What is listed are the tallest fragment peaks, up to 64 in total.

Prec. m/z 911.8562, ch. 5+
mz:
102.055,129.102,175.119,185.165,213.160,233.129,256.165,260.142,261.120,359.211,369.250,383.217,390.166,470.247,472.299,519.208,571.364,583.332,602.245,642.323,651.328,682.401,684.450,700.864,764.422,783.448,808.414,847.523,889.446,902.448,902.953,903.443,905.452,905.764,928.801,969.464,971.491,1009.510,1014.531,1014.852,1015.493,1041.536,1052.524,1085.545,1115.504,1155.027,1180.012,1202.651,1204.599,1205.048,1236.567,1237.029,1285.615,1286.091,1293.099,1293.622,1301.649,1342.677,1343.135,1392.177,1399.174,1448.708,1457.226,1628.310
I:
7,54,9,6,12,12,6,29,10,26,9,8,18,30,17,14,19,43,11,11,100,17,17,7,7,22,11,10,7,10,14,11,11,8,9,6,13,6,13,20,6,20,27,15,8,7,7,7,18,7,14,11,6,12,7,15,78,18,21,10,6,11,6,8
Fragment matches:
* 175.119 = y1 +R
* 383.217 = y3 +AH
* 470.247 = y4 +S
* 583.332 = y5 +L
* 682.401 = y6 +V
* 783.448 = y7 +T
* 1041.536 = y9 +EE
* 1204.599 = y10 +Y
* 1301.649 = y11 +P
* 651.328 = y11^2+
* 700.864 = y12^2+ +V
* 260.142 = b2 +MK
* 359.211 = b3 +V
* 472.299 = b4 +I
* 571.364 = b5 +V
* 684.450 = b6 +I
* 847.523 = b7 +Y
* 1202.651 = b11
* 928.801 = b24^3+
* 971.491 = b25^3+ +Q
* 1052.524 = b27^3+ +EN
* 1085.545 = b28^3+ +V
* 642.323 = y11-18^2+
* 185.165 = internal-VI-28
* 213.160 = internal-VI
* 390.166 = internal-PYE
* 519.208 = internal-PYEE
* 102.055 = immonium E
First choice: MKVIVIYGSPNDKPFMEPAREYFAQENVPYEETVLSAHR (firm, 98%)
Elemental formula: C206H312N52O61S2 | Error: +2.1 ppm | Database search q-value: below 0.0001 | Observed mass: 4554.245 Da

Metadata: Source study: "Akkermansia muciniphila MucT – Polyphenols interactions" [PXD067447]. Organism of origin: Akkermansia muciniphila ATCC BAA-835. Conditions of this sample: strain: MucT (ATCC BAA-835); material: cells; medium: basal medium; treatment: vehicle control; time: 21 h. Digest: trypsin. Instrument: Orbitrap Exploris 480; fragmentation: HCD.